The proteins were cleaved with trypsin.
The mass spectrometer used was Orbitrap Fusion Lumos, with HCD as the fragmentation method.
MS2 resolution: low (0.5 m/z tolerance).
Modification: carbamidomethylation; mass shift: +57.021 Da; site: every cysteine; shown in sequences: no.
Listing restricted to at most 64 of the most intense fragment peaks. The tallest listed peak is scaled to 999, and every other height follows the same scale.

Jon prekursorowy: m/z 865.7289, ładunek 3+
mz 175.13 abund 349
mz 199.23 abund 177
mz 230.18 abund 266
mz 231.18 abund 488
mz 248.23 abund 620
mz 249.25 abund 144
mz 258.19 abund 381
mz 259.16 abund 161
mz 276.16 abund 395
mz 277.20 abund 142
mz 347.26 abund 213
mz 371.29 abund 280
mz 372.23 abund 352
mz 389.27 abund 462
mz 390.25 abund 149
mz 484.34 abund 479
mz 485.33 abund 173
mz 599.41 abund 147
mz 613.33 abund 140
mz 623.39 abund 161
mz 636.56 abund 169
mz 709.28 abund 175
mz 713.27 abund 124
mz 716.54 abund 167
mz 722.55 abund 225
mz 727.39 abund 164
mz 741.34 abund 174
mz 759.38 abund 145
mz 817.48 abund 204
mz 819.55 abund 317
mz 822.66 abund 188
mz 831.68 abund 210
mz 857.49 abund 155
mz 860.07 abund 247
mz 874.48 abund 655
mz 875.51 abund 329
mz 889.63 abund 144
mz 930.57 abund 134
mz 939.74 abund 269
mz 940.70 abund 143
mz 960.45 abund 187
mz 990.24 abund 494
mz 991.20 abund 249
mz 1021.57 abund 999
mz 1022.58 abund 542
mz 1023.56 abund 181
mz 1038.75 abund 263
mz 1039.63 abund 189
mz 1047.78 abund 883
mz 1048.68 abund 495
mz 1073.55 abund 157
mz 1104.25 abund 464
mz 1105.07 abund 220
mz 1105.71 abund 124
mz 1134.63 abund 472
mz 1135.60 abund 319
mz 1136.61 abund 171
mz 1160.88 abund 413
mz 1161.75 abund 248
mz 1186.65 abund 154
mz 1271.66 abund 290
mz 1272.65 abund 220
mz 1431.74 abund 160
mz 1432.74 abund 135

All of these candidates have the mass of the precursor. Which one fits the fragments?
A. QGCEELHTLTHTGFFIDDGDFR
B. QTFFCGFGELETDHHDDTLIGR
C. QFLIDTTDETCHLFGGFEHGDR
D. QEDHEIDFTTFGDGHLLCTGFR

Final answer: C, QFLIDTTDETCHLFGGFEHGDR. b and y ions matched in the spectrum: 2 for A, 3 for B, 22 for C and 3 for D.

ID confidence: confident
Annotated peaks: 175.13 -> y(1), 347.26 -> y(3), 484.34 -> y(4), 613.33 -> y(5), 817.48 -> y(7), 874.48 -> y(8), 1021.57 -> y(9), 1134.63 -> y(10), 1271.66 -> y(11), 636.56 -> y(11)^2+, 1431.74 -> y(12), 716.54 -> y(12)^2+, 831.68 -> y(14)^2+, 939.74 -> y(16)^2+, 990.24 -> y(17)^2+, 1047.78 -> y(18)^2+, 1104.25 -> y(19)^2+, 1160.88 -> y(20)^2+, 276.16 -> b(2), 389.27 -> b(3), 819.55 -> b(7), 857.49 -> y(8)-17, 822.66 -> y(14)-18^2+, 930.57 -> y(16)-18^2+, 1038.75 -> y(18)-18^2+, 258.19 -> b(2)-18, 371.29 -> b(3)-18, 372.23 -> b(3)-17, 599.41 -> b(5)-18, 722.55 -> b(12)-18^2+, 248.23 -> a(2), 860.07 -> parent-18^3+, 390.25 -> b(3) M+1, 875.51 -> y(8) M+1, 1022.58 -> y(9) M+1, 1135.60 -> y(10) M+1, 1272.65 -> y(11) M+1, 1432.74 -> y(12) M+1